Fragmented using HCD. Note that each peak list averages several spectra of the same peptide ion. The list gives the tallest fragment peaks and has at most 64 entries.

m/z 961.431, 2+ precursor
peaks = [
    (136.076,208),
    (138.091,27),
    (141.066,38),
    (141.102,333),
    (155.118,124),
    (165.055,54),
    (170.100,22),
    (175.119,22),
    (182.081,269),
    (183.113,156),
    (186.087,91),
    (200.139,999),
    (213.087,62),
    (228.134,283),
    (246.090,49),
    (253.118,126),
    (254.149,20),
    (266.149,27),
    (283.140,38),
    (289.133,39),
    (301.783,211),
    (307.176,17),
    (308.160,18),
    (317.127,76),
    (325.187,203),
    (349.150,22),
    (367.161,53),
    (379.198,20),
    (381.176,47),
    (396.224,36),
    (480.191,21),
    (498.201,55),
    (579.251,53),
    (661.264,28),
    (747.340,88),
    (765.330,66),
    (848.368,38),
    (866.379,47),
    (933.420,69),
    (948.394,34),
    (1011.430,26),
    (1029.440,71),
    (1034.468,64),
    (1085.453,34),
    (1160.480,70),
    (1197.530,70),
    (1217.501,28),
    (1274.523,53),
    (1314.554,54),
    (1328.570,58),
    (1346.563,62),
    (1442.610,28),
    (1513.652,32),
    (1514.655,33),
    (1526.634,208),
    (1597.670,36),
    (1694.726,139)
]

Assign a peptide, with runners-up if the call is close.
NLPAPDAGTHWTYMGGAY
Confidence in the match: 0.99

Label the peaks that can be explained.
136.08 (immonium Y); 182.08 (y1); 186.09 (int GGA); 200.14 (a2); 213.09 (int PD); 228.13 (b2); 246.09 (int MGG); 253.12 (y2); 266.15 (int PAP); 307.18 (b3-18); 308.16 (b3-17); 317.13 (int MGGA); 325.19 (b3); 349.15 (y4-18); 367.16 (y4); 379.20 (b4-17); 381.18 (int PAPD); 396.22 (b4); 498.20 (y5); 579.25 (int PDAGTH); 661.26 (y6); 948.39 (y8); 1085.45 (y9); 1314.55 (y12); 1526.63 (y14); 1597.67 (y15); 1694.73 (y16)